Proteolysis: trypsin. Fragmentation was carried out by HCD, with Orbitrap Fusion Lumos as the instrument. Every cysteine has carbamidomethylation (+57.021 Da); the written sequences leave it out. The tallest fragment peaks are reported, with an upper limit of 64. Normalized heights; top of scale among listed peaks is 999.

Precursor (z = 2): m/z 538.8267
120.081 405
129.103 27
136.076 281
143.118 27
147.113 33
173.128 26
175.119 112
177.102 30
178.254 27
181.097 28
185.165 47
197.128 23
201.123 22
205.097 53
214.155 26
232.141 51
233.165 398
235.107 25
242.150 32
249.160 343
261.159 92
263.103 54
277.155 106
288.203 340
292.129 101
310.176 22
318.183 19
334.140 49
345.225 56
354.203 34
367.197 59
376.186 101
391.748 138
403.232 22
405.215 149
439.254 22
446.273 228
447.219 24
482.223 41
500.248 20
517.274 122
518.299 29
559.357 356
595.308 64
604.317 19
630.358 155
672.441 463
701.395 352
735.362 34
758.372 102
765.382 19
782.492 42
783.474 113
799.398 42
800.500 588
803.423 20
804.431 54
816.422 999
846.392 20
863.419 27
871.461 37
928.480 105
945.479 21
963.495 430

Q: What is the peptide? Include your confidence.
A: IYQLLTLGR
Confidence: 99%

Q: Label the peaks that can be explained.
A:
m/z 800.50: y7
m/z 672.44: y6
m/z 559.36: y5
m/z 249.16: a2
m/z 136.08: imm Y
m/z 446.27: y4
m/z 405.22: b3
m/z 391.75: y7-H2O^2+
m/z 783.47: y7-NH3
m/z 175.12: y1
m/z 277.16: b2
m/z 345.23: y3
m/z 232.14: y2
m/z 782.49: y7-H2O
m/z 518.30: b4
Another precursor seems to contribute: FGLYLDGYK (2+, m/z 538.27): y1 147.11, b2 205.10, y2 310.18, b3 318.18, y3 367.20, y4 482.22, y5 595.31, y6 758.37, y7 871.46, y8 928.48